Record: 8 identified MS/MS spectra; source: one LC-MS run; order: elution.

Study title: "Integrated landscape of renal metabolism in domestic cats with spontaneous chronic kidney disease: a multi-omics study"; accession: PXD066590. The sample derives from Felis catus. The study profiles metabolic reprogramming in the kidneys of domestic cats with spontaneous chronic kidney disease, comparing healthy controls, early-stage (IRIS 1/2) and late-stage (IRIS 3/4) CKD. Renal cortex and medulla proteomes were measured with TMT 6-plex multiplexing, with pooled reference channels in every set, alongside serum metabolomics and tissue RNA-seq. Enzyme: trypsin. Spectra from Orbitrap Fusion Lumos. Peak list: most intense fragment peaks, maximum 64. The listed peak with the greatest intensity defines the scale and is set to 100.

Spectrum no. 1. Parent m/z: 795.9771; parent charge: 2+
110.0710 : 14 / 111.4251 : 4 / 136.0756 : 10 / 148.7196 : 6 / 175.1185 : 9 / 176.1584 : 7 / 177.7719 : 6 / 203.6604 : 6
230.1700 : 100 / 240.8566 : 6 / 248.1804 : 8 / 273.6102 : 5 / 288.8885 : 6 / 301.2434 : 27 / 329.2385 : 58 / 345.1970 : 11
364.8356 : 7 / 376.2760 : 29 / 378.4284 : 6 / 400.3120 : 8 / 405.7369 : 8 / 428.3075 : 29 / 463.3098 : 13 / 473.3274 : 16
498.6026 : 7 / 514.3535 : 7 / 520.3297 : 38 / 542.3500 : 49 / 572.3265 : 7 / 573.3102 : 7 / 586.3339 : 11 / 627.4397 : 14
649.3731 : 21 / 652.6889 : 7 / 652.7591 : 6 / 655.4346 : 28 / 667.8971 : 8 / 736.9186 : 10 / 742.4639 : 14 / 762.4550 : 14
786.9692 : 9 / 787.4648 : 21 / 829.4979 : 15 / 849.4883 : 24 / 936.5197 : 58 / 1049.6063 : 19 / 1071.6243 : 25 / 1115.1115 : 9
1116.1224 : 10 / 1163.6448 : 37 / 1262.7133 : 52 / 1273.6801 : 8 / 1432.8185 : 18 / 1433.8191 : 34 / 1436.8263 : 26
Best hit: [TMT6plex]-VVNISSLEGSK[TMT6plex], probability 99%
PTMs: a TMT 6/10/11-plex tag on the N-terminus and a TMT 6/10/11-plex tag on K11
Calculated monoisotopic mass: 1589.9394 Da
Explained peaks:
110.0710 : 14 ? / 111.4251 : 4 ? / 136.0756 : 10 ? / 148.7196 : 6 ? / 175.1185 : 9 ? / 176.1584 : 7 ? / 177.7719 : 6 ? / 203.6604 : 6 ?
230.1700 : 100 whole tag / 240.8566 : 6 ? / 248.1804 : 8 ? / 273.6102 : 5 ? / 288.8885 : 6 ? / 301.2434 : 27 a1 / 329.2385 : 58 b1 / 345.1970 : 11 ?
364.8356 : 7 ? / 376.2760 : 29 y1 / 378.4284 : 6 ? / 400.3120 : 8 a2 / 405.7369 : 8 ? / 428.3075 : 29 b2 / 463.3098 : 13 y2 / 473.3274 : 16 ?
498.6026 : 7 ? / 514.3535 : 7 a3 / 520.3297 : 38 y3 / 542.3500 : 49 b3 / 572.3265 : 7 ? / 573.3102 : 7 ? / 586.3339 : 11 ? / 627.4397 : 14 a4
649.3731 : 21 y4 / 652.6889 : 7 ? / 652.7591 : 6 ? / 655.4346 : 28 b4 / 667.8971 : 8 ? / 736.9186 : 10 ? / 742.4639 : 14 b5 / 762.4550 : 14 y5
786.9692 : 9 precursor-18^2+ / 787.4648 : 21 precursor-17^2+ / 829.4979 : 15 b6 / 849.4883 : 24 y6 / 936.5197 : 58 y7 / 1049.6063 : 19 y8 / 1071.6243 : 25 b8 / 1115.1115 : 9 ?
1116.1224 : 10 ? / 1163.6448 : 37 y9 / 1262.7133 : 52 y10 / 1273.6801 : 8 ? / 1432.8185 : 18 ? / 1433.8191 : 34 ? / 1436.8263 : 26 ?

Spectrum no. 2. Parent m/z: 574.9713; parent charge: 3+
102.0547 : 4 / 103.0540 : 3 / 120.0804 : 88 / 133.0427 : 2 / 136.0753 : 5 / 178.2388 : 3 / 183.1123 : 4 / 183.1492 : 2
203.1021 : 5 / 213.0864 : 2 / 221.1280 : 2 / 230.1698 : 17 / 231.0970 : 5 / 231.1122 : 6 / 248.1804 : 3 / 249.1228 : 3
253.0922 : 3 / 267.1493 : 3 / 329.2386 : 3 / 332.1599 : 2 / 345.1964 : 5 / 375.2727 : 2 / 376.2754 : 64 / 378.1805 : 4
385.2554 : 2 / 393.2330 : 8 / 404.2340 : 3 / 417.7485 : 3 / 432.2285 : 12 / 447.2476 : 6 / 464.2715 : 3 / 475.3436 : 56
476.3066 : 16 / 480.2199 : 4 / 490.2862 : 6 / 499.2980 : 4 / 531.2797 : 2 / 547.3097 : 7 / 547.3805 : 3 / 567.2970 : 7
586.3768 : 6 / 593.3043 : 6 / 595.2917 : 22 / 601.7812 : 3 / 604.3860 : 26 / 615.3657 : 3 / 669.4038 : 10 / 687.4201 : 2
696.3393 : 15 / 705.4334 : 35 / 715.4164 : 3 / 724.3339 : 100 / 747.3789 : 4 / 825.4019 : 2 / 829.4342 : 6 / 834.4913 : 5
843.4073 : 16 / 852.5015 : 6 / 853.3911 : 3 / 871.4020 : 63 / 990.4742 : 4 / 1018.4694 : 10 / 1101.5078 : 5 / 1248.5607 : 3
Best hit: [TMT6plex]-DSYEFFTEVK[TMT6plex], probability 99%
PTMs: a TMT 6/10/11-plex tag on the N-terminus and a TMT 6/10/11-plex tag on K10
Calculated monoisotopic mass: 1721.8918 Da
Explained peaks:
102.0547 : 4 imm. E / 103.0540 : 3 ? / 120.0804 : 88 imm. F / 133.0427 : 2 ? / 136.0753 : 5 imm. Y / 178.2388 : 3 ? / 183.1123 : 4 ? / 183.1492 : 2 ?
203.1021 : 5 internal TE-28 / 213.0864 : 2 internal TE-18 / 221.1280 : 2 internal FT-28 / 230.1698 : 17 whole tag / 231.0970 : 5 internal TE / 231.1122 : 6 internal FT-18 / 248.1804 : 3 ? / 249.1228 : 3 internal FT
253.0922 : 3 ? / 267.1493 : 3 ? / 329.2386 : 3 ? / 332.1599 : 2 ? / 345.1964 : 5 b1 / 375.2727 : 2 ? / 376.2754 : 64 y1 / 378.1805 : 4 ?
385.2554 : 2 ? / 393.2330 : 8 ? / 404.2340 : 3 a2 / 417.7485 : 3 y5-18^2+ / 432.2285 : 12 b2 / 447.2476 : 6 ? / 464.2715 : 3 ? / 475.3436 : 56 y2
476.3066 : 16 ? / 480.2199 : 4 ? / 490.2862 : 6 ? / 499.2980 : 4 ? / 531.2797 : 2 ? / 547.3097 : 7 ? / 547.3805 : 3 ? / 567.2970 : 7 a3
586.3768 : 6 y3-18 / 593.3043 : 6 ? / 595.2917 : 22 b3 / 601.7812 : 3 ? / 604.3860 : 26 y3 / 615.3657 : 3 ? / 669.4038 : 10 ? / 687.4201 : 2 y4-18
696.3393 : 15 a4 / 705.4334 : 35 y4 / 715.4164 : 3 ? / 724.3339 : 100 b4 / 747.3789 : 4 ? / 825.4019 : 2 ? / 829.4342 : 6 ? / 834.4913 : 5 y5-18
843.4073 : 16 a5 / 852.5015 : 6 y5 / 853.3911 : 3 b5-18 / 871.4020 : 63 b5 / 990.4742 : 4 a6 / 1018.4694 : 10 b6 / 1101.5078 : 5 b7-18 / 1248.5607 : 3 b8

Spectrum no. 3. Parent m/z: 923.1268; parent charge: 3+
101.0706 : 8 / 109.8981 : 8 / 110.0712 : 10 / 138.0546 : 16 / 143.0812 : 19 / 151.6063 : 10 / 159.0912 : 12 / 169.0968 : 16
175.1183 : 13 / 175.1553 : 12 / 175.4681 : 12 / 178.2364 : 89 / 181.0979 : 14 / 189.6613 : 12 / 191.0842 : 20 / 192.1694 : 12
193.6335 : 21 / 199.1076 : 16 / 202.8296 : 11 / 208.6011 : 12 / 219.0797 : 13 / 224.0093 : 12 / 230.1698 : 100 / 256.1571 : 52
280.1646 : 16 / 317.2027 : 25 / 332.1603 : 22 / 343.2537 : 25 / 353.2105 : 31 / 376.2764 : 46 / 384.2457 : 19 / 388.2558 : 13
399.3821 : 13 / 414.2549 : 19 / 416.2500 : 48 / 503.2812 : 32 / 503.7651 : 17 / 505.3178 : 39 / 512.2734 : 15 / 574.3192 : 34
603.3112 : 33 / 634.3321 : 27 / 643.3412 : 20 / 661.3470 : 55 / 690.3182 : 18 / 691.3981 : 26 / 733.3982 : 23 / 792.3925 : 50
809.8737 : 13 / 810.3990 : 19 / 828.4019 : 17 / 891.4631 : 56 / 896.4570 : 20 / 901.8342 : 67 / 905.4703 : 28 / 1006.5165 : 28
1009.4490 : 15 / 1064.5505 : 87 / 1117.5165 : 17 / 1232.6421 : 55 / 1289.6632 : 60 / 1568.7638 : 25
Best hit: [TMT6plex]-SPPPPWDQAGSEGPAPAYVASGPFR, probability 90%
PTMs: a TMT 6/10/11-plex tag on the N-terminus
Calculated monoisotopic mass: 2766.3605 Da
Explained peaks:
101.0706 : 8 imm. Q / 109.8981 : 8 ? / 110.0712 : 10 ? / 138.0546 : 16 ? / 143.0812 : 19 ? / 151.6063 : 10 ? / 159.0912 : 12 imm. W / 169.0968 : 16 ?
175.1183 : 13 y1 / 175.1553 : 12 ? / 175.4681 : 12 ? / 178.2364 : 89 ? / 181.0979 : 14 ? / 189.6613 : 12 ? / 191.0842 : 20 ? / 192.1694 : 12 ?
193.6335 : 21 ? / 199.1076 : 16 ? / 202.8296 : 11 ? / 208.6011 : 12 ? / 219.0797 : 13 ? / 224.0093 : 12 ? / 230.1698 : 100 whole tag / 256.1571 : 52 ?
280.1646 : 16 ? / 317.2027 : 25 b1 / 332.1603 : 22 internal PAY / 343.2537 : 25 ? / 353.2105 : 31 ? / 376.2764 : 46 ? / 384.2457 : 19 ? / 388.2558 : 13 ?
399.3821 : 13 ? / 414.2549 : 19 b2 / 416.2500 : 48 ? / 503.2812 : 32 ? / 503.7651 : 17 ? / 505.3178 : 39 ? / 512.2734 : 15 ? / 574.3192 : 34 ?
603.3112 : 33 ? / 634.3321 : 27 y6 / 643.3412 : 20 ? / 661.3470 : 55 ? / 690.3182 : 18 ? / 691.3981 : 26 ? / 733.3982 : 23 y7 / 792.3925 : 50 ?
809.8737 : 13 ? / 810.3990 : 19 ? / 828.4019 : 17 ? / 891.4631 : 56 ? / 896.4570 : 20 y8 / 901.8342 : 67 ? / 905.4703 : 28 ? / 1006.5165 : 28 b7
1009.4490 : 15 ? / 1064.5505 : 87 y10 / 1117.5165 : 17 ? / 1232.6421 : 55 y12 / 1289.6632 : 60 y13 / 1568.7638 : 25 ?

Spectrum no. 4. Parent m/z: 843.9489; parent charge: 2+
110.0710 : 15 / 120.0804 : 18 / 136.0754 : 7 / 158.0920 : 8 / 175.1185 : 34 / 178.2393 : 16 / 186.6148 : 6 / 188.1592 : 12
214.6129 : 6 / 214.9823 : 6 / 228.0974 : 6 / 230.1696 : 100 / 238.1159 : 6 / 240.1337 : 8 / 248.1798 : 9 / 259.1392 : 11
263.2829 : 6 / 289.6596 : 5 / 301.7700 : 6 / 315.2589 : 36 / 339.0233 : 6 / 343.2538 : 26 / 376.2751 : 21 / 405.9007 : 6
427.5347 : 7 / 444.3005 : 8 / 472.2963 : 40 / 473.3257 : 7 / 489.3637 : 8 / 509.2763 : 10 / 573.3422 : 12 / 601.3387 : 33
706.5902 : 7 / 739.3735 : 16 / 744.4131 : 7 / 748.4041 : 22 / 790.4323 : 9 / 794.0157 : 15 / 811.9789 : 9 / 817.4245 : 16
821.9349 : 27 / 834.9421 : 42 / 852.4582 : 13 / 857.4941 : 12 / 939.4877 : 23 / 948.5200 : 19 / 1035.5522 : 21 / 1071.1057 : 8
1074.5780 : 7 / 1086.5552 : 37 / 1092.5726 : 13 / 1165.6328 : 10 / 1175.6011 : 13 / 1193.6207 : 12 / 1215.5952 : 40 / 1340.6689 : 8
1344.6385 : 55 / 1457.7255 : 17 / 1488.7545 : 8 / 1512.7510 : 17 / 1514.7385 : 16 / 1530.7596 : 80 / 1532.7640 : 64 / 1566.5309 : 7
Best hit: [TMT6plex]-LEEFSLSGTFATR, probability 99%
PTMs: a TMT 6/10/11-plex tag on the N-terminus
Calculated monoisotopic mass: 1685.8827 Da
Explained peaks:
110.0710 : 15 ? / 120.0804 : 18 imm. F / 136.0754 : 7 ? / 158.0920 : 8 y1-17 / 175.1185 : 34 y1 / 178.2393 : 16 ? / 186.6148 : 6 ? / 188.1592 : 12 ?
214.6129 : 6 ? / 214.9823 : 6 ? / 228.0974 : 6 ? / 230.1696 : 100 whole tag / 238.1159 : 6 ? / 240.1337 : 8 ? / 248.1798 : 9 ? / 259.1392 : 11 y2-17
263.2829 : 6 ? / 289.6596 : 5 ? / 301.7700 : 6 ? / 315.2589 : 36 a1 / 339.0233 : 6 ? / 343.2538 : 26 b1 / 376.2751 : 21 ? / 405.9007 : 6 ?
427.5347 : 7 ? / 444.3005 : 8 a2 / 472.2963 : 40 b2 / 473.3257 : 7 ? / 489.3637 : 8 ? / 509.2763 : 10 ? / 573.3422 : 12 a3 / 601.3387 : 33 b3
706.5902 : 7 ? / 739.3735 : 16 y7 / 744.4131 : 7 ? / 748.4041 : 22 b4 / 790.4323 : 9 ? / 794.0157 : 15 ? / 811.9789 : 9 ? / 817.4245 : 16 b5-18
821.9349 : 27 ? / 834.9421 : 42 precursor-18^2+ / 852.4582 : 13 y8 / 857.4941 : 12 ? / 939.4877 : 23 y9 / 948.5200 : 19 b6 / 1035.5522 : 21 b7 / 1071.1057 : 8 ?
1074.5780 : 7 ? / 1086.5552 : 37 y10 / 1092.5726 : 13 b8 / 1165.6328 : 10 a9 / 1175.6011 : 13 b9-18 / 1193.6207 : 12 b9 / 1215.5952 : 40 y11 / 1340.6689 : 8 ?
1344.6385 : 55 y12 / 1457.7255 : 17 ? / 1488.7545 : 8 ? / 1512.7510 : 17 ? / 1514.7385 : 16 ? / 1530.7596 : 80 ? / 1532.7640 : 64 ? / 1566.5309 : 7 ?

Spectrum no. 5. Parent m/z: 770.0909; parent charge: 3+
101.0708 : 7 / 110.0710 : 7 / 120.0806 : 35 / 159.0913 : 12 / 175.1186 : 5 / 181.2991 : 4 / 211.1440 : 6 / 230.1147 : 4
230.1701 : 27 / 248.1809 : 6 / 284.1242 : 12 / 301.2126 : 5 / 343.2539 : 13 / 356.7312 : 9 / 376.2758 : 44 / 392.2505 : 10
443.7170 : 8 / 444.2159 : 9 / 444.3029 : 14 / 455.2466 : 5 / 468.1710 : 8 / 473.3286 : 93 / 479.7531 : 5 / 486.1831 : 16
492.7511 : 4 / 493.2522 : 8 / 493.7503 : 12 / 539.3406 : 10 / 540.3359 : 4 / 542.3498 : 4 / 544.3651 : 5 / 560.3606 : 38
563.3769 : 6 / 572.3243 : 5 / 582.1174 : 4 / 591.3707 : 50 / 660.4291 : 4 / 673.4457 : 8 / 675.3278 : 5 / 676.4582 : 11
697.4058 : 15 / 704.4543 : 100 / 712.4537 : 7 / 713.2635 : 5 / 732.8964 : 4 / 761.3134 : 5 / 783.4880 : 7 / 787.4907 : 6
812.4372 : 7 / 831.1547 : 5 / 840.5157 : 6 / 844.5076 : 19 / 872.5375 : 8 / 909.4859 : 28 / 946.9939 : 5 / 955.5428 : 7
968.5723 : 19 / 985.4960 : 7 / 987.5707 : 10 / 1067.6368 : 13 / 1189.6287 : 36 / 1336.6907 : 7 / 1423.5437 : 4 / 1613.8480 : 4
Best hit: [TMT6plex]-ITFIPADSDFQGNLSPK[TMT6plex], probability 99%
PTMs: a TMT 6/10/11-plex tag on the N-terminus and a TMT 6/10/11-plex tag on K17
Calculated monoisotopic mass: 2307.2516 Da
Explained peaks:
101.0708 : 7 imm. Q / 110.0710 : 7 ? / 120.0806 : 35 imm. F / 159.0913 : 12 ? / 175.1186 : 5 ? / 181.2991 : 4 ? / 211.1440 : 6 internal IP / 230.1147 : 4 ?
230.1701 : 27 whole tag / 248.1809 : 6 ? / 284.1242 : 12 internal PAD / 301.2126 : 5 ? / 343.2539 : 13 b1 / 356.7312 : 9 ? / 376.2758 : 44 y1 / 392.2505 : 10 ?
443.7170 : 8 ? / 444.2159 : 9 ? / 444.3029 : 14 b2 / 455.2466 : 5 ? / 468.1710 : 8 ? / 473.3286 : 93 y2 / 479.7531 : 5 ? / 486.1831 : 16 internal PADSD
492.7511 : 4 ? / 493.2522 : 8 ? / 493.7503 : 12 ? / 539.3406 : 10 ? / 540.3359 : 4 ? / 542.3498 : 4 y3-18 / 544.3651 : 5 ? / 560.3606 : 38 y3
563.3769 : 6 a3 / 572.3243 : 5 ? / 582.1174 : 4 ? / 591.3707 : 50 b3 / 660.4291 : 4 ? / 673.4457 : 8 y4 / 675.3278 : 5 ? / 676.4582 : 11 a4
697.4058 : 15 ? / 704.4543 : 100 b4 / 712.4537 : 7 ? / 713.2635 : 5 ? / 732.8964 : 4 ? / 761.3134 : 5 ? / 783.4880 : 7 ? / 787.4907 : 6 y5
812.4372 : 7 ? / 831.1547 : 5 ? / 840.5157 : 6 ? / 844.5076 : 19 y6 / 872.5375 : 8 b6 / 909.4859 : 28 ? / 946.9939 : 5 ? / 955.5428 : 7 y7-17
968.5723 : 19 ? / 985.4960 : 7 ? / 987.5707 : 10 b7 / 1067.6368 : 13 ? / 1189.6287 : 36 b9 / 1336.6907 : 7 b10 / 1423.5437 : 4 ? / 1613.8480 : 4 ?
Apparently also in the isolation window: [TMT6plex]-IIQQAGQVWFPDSAYK[TMT6plex] (3+, m/z 770.43): y2 539.3406, y4 697.4058, b4 712.4537, b5 783.4880, y5 812.4372, b6 840.5157, y6 909.4859, b7 968.5723, b8 1067.6368

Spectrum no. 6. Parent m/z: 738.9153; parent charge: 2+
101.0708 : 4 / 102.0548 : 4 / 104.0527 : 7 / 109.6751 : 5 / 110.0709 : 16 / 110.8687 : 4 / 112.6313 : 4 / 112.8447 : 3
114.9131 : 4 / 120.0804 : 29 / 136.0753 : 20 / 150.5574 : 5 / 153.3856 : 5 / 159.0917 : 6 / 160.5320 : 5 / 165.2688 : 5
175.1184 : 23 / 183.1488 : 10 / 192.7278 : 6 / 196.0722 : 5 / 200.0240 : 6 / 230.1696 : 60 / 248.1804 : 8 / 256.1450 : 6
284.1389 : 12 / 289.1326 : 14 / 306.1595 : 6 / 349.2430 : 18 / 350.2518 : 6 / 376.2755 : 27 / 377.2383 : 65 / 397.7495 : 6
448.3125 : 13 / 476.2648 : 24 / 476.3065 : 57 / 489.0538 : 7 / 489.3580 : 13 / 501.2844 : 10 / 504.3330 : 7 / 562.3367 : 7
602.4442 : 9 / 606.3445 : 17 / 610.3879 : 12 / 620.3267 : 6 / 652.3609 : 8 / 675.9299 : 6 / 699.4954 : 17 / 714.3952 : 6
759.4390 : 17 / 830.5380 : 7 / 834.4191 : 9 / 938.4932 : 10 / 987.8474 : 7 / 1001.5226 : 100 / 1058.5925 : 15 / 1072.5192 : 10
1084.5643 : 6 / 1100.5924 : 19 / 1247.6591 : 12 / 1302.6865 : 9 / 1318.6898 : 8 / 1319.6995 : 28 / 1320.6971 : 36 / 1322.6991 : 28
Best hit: [TMT6plex]-FVPWIEGIMR, probability 99%
PTMs: a TMT 6/10/11-plex tag on the N-terminus
Calculated monoisotopic mass: 1475.8162 Da
Explained peaks:
101.0708 : 4 ? / 102.0548 : 4 imm. E / 104.0527 : 7 imm. M / 109.6751 : 5 ? / 110.0709 : 16 ? / 110.8687 : 4 ? / 112.6313 : 4 ? / 112.8447 : 3 ?
114.9131 : 4 ? / 120.0804 : 29 imm. F / 136.0753 : 20 ? / 150.5574 : 5 ? / 153.3856 : 5 ? / 159.0917 : 6 imm. W / 160.5320 : 5 ? / 165.2688 : 5 ?
175.1184 : 23 y1 / 183.1488 : 10 ? / 192.7278 : 6 ? / 196.0722 : 5 ? / 200.0240 : 6 ? / 230.1696 : 60 whole tag / 248.1804 : 8 ? / 256.1450 : 6 internal PW-28
284.1389 : 12 internal PW / 289.1326 : 14 y2-17 / 306.1595 : 6 y2 / 349.2430 : 18 a1 / 350.2518 : 6 ? / 376.2755 : 27 ? / 377.2383 : 65 b1 / 397.7495 : 6 ?
448.3125 : 13 a2 / 476.2648 : 24 y4 / 476.3065 : 57 b2 / 489.0538 : 7 ? / 489.3580 : 13 ? / 501.2844 : 10 ? / 504.3330 : 7 ? / 562.3367 : 7 ?
602.4442 : 9 ? / 606.3445 : 17 ? / 610.3879 : 12 ? / 620.3267 : 6 ? / 652.3609 : 8 ? / 675.9299 : 6 ? / 699.4954 : 17 ? / 714.3952 : 6 ?
759.4390 : 17 b4 / 830.5380 : 7 ? / 834.4191 : 9 ? / 938.4932 : 10 ? / 987.8474 : 7 ? / 1001.5226 : 100 y8 / 1058.5925 : 15 b7 / 1072.5192 : 10 ?
1084.5643 : 6 ? / 1100.5924 : 19 y9 / 1247.6591 : 12 ? / 1302.6865 : 9 ? / 1318.6898 : 8 ? / 1319.6995 : 28 ? / 1320.6971 : 36 ? / 1322.6991 : 28 ?

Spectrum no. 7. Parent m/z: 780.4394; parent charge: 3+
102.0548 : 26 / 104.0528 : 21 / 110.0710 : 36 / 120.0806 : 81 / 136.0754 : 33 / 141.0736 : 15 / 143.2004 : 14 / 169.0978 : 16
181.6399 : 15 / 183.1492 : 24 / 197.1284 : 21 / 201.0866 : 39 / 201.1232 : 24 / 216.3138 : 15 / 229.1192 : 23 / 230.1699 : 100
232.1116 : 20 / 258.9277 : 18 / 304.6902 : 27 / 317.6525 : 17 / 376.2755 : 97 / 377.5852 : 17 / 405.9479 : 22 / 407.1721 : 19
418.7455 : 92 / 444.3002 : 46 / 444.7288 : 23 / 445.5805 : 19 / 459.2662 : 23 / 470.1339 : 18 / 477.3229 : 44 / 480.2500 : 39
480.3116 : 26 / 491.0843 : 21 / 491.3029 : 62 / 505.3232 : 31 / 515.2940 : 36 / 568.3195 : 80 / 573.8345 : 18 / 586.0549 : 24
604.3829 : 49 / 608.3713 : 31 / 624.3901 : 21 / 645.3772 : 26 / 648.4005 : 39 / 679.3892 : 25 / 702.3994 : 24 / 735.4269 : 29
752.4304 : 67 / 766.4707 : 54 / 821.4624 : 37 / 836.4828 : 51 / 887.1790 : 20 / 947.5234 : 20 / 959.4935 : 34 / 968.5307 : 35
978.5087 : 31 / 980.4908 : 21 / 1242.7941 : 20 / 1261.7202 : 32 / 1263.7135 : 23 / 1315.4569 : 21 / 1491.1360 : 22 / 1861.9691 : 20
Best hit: [TMT6plex]-HLQIDIEGLIDQMIDK[TMT6plex], probability 99%
PTMs: a TMT 6/10/11-plex tag on the N-terminus and a TMT 6/10/11-plex tag on K16
Calculated monoisotopic mass: 2338.2972 Da
Explained peaks:
102.0548 : 26 imm. E / 104.0528 : 21 imm. M / 110.0710 : 36 imm. H / 120.0806 : 81 ? / 136.0754 : 33 ? / 141.0736 : 15 ? / 143.2004 : 14 ? / 169.0978 : 16 ?
181.6399 : 15 ? / 183.1492 : 24 ? / 197.1284 : 21 ? / 201.0866 : 39 ? / 201.1232 : 24 ? / 216.3138 : 15 ? / 229.1192 : 23 ? / 230.1699 : 100 whole tag
232.1116 : 20 ? / 258.9277 : 18 ? / 304.6902 : 27 b3^2+ / 317.6525 : 17 ? / 376.2755 : 97 y1 / 377.5852 : 17 ? / 405.9479 : 22 ? / 407.1721 : 19 ?
418.7455 : 92 b5^2+ / 444.3002 : 46 ? / 444.7288 : 23 ? / 445.5805 : 19 ? / 459.2662 : 23 ? / 470.1339 : 18 ? / 477.3229 : 44 ? / 480.2500 : 39 ?
480.3116 : 26 b2 / 491.0843 : 21 ? / 491.3029 : 62 y2 / 505.3232 : 31 ? / 515.2940 : 36 ? / 568.3195 : 80 b8^2+ / 573.8345 : 18 ? / 586.0549 : 24 ?
604.3829 : 49 y3 / 608.3713 : 31 b3 / 624.3901 : 21 ? / 645.3772 : 26 ? / 648.4005 : 39 ? / 679.3892 : 25 ? / 702.3994 : 24 ? / 735.4269 : 29 y4
752.4304 : 67 ? / 766.4707 : 54 ? / 821.4624 : 37 ? / 836.4828 : 51 b5 / 887.1790 : 20 ? / 947.5234 : 20 ? / 959.4935 : 34 ? / 968.5307 : 35 ?
978.5087 : 31 y6 / 980.4908 : 21 ? / 1242.7941 : 20 ? / 1261.7202 : 32 ? / 1263.7135 : 23 ? / 1315.4569 : 21 ? / 1491.1360 : 22 ? / 1861.9691 : 20 ?

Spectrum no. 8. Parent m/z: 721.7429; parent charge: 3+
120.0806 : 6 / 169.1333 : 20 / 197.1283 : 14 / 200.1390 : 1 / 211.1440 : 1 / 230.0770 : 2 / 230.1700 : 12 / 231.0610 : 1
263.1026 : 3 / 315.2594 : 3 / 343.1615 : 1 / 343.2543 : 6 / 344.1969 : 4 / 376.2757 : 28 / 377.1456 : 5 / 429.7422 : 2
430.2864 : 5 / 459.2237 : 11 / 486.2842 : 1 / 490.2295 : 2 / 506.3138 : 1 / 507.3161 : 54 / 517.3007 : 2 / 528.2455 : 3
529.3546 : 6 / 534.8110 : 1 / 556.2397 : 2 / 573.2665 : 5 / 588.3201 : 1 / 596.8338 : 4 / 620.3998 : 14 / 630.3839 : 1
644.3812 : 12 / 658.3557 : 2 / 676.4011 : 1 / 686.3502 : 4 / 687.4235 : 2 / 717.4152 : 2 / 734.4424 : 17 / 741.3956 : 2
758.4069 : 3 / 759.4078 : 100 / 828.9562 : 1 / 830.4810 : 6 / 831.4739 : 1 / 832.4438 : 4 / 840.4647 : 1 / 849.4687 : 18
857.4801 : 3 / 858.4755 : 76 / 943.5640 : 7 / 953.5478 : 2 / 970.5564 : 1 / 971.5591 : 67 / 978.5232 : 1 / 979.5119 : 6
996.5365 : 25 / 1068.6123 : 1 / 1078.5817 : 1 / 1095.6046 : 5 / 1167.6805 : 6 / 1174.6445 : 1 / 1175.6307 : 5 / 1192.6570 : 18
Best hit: [TMT6plex]-ISVDDVLPVFDNLMK[TMT6plex], probability 99%
PTMs: a TMT 6/10/11-plex tag on the N-terminus and a TMT 6/10/11-plex tag on K15
Calculated monoisotopic mass: 2162.2063 Da
Explained peaks:
120.0806 : 6 imm. F / 169.1333 : 20 internal PV-28 / 197.1283 : 14 internal PV / 200.1390 : 1 ? / 211.1440 : 1 internal LP / 230.0770 : 2 internal DN / 230.1700 : 12 whole tag / 231.0610 : 1 internal DD
263.1026 : 3 internal FD / 315.2594 : 3 a1 / 343.1615 : 1 internal DNL / 343.2543 : 6 b1 / 344.1969 : 4 internal PVF / 376.2757 : 28 y1 / 377.1456 : 5 internal FDN / 429.7422 : 2 ?
430.2864 : 5 b2 / 459.2237 : 11 internal PVFD / 486.2842 : 1 ? / 490.2295 : 2 internal FDNL / 506.3138 : 1 ? / 507.3161 : 54 y2 / 517.3007 : 2 ? / 528.2455 : 3 ?
529.3546 : 6 b3 / 534.8110 : 1 ? / 556.2397 : 2 ? / 573.2665 : 5 internal PVFDN / 588.3201 : 1 y8-17^2+ / 596.8338 : 4 y8^2+ / 620.3998 : 14 y3 / 630.3839 : 1 ?
644.3812 : 12 b4 / 658.3557 : 2 ? / 676.4011 : 1 ? / 686.3502 : 4 internal PVFDNL / 687.4235 : 2 ? / 717.4152 : 2 y4-17 / 734.4424 : 17 y4 / 741.3956 : 2 b5-18
758.4069 : 3 ? / 759.4078 : 100 b5 / 828.9562 : 1 ? / 830.4810 : 6 a6 / 831.4739 : 1 ? / 832.4438 : 4 y5-17 / 840.4647 : 1 b6-18 / 849.4687 : 18 y5
857.4801 : 3 ? / 858.4755 : 76 b6 / 943.5640 : 7 a7 / 953.5478 : 2 b7-18 / 970.5564 : 1 ? / 971.5591 : 67 b7 / 978.5232 : 1 y6-18 / 979.5119 : 6 y6-17
996.5365 : 25 y6 / 1068.6123 : 1 b8 / 1078.5817 : 1 y7-17 / 1095.6046 : 5 y7 / 1167.6805 : 6 b9 / 1174.6445 : 1 y8-18 / 1175.6307 : 5 y8-17 / 1192.6570 : 18 y8